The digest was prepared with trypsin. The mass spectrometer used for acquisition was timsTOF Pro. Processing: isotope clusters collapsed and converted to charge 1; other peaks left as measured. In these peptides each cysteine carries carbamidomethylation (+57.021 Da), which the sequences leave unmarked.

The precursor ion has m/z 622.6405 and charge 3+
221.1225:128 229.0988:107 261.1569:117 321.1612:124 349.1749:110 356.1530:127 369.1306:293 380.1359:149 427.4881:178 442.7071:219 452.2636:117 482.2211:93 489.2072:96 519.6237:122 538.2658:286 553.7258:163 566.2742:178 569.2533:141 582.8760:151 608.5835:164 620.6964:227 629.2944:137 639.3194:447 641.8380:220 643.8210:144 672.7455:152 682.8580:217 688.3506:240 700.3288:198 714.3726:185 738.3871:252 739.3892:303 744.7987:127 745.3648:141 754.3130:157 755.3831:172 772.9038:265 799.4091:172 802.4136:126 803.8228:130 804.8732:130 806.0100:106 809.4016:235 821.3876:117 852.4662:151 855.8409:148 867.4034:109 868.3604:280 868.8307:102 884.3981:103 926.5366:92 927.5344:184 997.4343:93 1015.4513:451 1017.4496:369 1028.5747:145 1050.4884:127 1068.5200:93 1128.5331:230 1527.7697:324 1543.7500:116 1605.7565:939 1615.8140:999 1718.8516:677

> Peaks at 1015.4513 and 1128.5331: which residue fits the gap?
A difference of 113.0818 is observed; it matches leucine or isoleucine (L/I), residue mass 113.0841.

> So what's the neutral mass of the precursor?
Multiplying (m/z − 1.00728) by 3 gives a neutral mass of 1864.900 Da.

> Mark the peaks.
538.27 [y(4)], 639.32 [y(5)], 738.39 [y(6)], 1605.76 [y(14)], 1718.85 [y(15)], 261.16 [b(2)], 629.29 [b(5)], 884.40 [b(8)], 442.71 [b(8)^2+], 1015.45 [b(9)], 1128.53 [b(10)], 714.37 [y(13)-18^2+], 997.43 [b(9)-18], 482.22 [int. ICAH]

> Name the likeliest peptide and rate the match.
FICAHPASMLVTPMYK [0.99]

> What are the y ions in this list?
y4, y5, y6, y14 and y15.

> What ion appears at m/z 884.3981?
m/z 884.3981 represents b(8), namely the first 8 residues (FICAHPAS), charge 1+.

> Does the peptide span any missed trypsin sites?
Zero missed sites.

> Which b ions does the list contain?
b2, b5, b8, b9 and b10.